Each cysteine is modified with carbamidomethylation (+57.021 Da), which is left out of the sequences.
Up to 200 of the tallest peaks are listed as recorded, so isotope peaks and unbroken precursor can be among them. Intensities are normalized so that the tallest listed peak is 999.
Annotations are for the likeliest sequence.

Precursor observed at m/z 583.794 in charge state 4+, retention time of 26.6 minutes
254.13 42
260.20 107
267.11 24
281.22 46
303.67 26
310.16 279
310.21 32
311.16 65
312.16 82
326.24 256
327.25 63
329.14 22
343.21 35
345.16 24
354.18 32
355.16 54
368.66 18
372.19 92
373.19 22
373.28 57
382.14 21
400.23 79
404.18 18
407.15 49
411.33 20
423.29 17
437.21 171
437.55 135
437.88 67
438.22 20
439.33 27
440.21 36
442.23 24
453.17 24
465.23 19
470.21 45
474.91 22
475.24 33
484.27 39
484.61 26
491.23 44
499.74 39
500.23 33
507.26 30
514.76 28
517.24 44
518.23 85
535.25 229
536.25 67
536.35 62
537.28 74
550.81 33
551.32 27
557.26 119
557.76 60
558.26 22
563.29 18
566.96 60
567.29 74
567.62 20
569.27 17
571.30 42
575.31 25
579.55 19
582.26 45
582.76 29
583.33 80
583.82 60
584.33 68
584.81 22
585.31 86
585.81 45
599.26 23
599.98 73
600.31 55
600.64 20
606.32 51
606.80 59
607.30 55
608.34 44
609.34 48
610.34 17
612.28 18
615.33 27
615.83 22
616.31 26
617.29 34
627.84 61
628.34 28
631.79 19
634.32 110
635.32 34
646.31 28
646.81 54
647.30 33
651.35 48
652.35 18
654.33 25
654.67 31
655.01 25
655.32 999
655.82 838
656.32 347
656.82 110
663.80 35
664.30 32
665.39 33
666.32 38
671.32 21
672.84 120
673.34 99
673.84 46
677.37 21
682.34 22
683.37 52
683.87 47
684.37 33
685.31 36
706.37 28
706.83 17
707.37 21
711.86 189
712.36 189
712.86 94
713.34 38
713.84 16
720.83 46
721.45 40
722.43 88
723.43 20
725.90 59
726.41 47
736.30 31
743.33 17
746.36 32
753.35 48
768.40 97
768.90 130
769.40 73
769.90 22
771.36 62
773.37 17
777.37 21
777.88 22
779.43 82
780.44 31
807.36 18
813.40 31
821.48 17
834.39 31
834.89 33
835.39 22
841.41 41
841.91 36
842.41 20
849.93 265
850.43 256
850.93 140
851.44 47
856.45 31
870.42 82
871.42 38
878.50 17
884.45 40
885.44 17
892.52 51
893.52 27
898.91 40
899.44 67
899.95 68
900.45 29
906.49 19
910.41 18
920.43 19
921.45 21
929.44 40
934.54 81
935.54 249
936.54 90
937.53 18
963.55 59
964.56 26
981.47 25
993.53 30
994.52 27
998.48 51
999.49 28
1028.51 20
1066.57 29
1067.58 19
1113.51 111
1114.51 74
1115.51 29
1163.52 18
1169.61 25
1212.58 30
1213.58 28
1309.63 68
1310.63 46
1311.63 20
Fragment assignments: 260.20 y2 +LK | 373.28 y3 +L | 536.35 y4 +Y | 665.39 y5 +E | 779.43 y6 +N | 892.52 y7 +L | 963.55 y8 +A | 550.81 y9++ +H | 615.33 y10++ +E | 672.84 y11++ +D | 849.93 y12++ +K(+226.08) | 566.96 y12+++ | 599.98 y13+++ +V | 654.33 y14+++ +Y | 372.19 b3 +KDQ | 535.25 b4 +Y | 634.32 b5 +V | 685.31 b9++ | 720.83 b10++ +A | 777.37 b11++ +L | 834.39 b12++ +N | 898.91 b13++ +E | 606.32 y10-H2O++ | 841.41 y12-NH3++ | 354.18 b3-H2O | 355.16 b3-NH3 | 517.24 b4-H2O | 518.23 b4-NH3 | 616.31 b5-H2O | 617.29 b5-NH3 | 507.26 a4 | 579.55 parent-NH3++++ | 382.14 internal-DEH | 453.17 internal-DEHA | 569.27 internal-VK(+226.08)D | 736.30 internal-K(+226.08)DEH | 373.19 b3 isotope | 536.25 b4 isotope | 551.32 y9++ isotope | 567.29 y12+++ isotope | 567.62 y12+++ 2nd isotope | 600.31 y13+++ isotope | 600.64 y13+++ 2nd isotope | 615.83 y10++ isotope | 635.32 b5 isotope | 654.67 y14+++ isotope | 655.01 y14+++ 2nd isotope | 673.34 y11++ isotope | 673.84 y11++ 2nd isotope | 777.88 b11++ isotope | 834.89 b12++ isotope | 835.39 b12++ 2nd isotope | 841.91 y12-NH3++ isotope | 842.41 y12-NH3++ 2nd isotope | 850.43 y12++ isotope | 850.93 y12++ 2nd isotope | 851.44 y12++ 3rd isotope | 893.52 y7 isotope | 964.56 y8 isotope
Candidates, best first:
1) KDQYVK(+226.08)DEHALNEYLLK (0.90)
Modified residues: biotinylation on K6
Chemical formula: C105H162N26O32S
Theoretical neutral mass: 2331.1569 Da
Source protein: DNA gyrase subunit B (gyrB, O33367)
Location: 553-569
Organism: Myxococcus xanthus
Observed mass: 2331.147 Da

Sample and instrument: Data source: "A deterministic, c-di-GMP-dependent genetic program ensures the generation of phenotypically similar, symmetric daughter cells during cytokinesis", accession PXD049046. The sample was obtained from Myxococcus xanthus. Conditions of this sample: material: cells; treatment: biotin 100 µM and cephalexin 35 µg/ml; time: 4 h; medium: 1% CTT liquid medium; extract: streptavidin enrichment of biotinylated proteins, on-bead tryptic digest. The digesting enzyme was trypsin. Mass spectrometer: Orbitrap Exploris 480. Fragmentation method: HCD.